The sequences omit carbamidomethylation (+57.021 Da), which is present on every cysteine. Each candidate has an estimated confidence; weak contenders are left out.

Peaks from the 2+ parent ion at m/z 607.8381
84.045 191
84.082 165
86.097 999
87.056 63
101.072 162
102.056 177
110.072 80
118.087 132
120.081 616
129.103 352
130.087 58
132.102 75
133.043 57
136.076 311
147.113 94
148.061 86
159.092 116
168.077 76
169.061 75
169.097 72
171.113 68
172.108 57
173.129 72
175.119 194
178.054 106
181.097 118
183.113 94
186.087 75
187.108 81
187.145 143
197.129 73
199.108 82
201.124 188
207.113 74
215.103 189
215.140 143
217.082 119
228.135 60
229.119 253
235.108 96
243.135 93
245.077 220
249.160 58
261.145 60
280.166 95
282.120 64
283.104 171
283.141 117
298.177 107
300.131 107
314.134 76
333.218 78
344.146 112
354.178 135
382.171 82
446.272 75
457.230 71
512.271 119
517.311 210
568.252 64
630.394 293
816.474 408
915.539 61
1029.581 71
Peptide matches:
1) QGNVWLAAVTR - 0.99
Mass error: +4.0 ppm
Backbone bonds with an ion: 7 of 10
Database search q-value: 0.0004
Residues the ladder does not order: Q1-G2, A8-T10
Fragment matches: Imm-Q-17 84.05, Imm-L/I 86.10, Imm-N 87.06, a1 101.07, Imm-W 159.09, b2-18 168.08, b2-17 169.06, y1 175.12, b2 186.09, b3-18 282.12, b3-17 283.10, b3 300.13, b4-17 382.17, y4 446.27, y5 517.31, b5-17 568.25, y6 630.39, y7 816.47, y8 915.54, y9 1029.58

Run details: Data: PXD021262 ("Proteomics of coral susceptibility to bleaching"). Experimental condition: organism: Montipora capitata; material: coral tissue and skeletal matrix. Enzyme used for proteolysis: trypsin. Fragmentation: HCD; instrument: Q Exactive.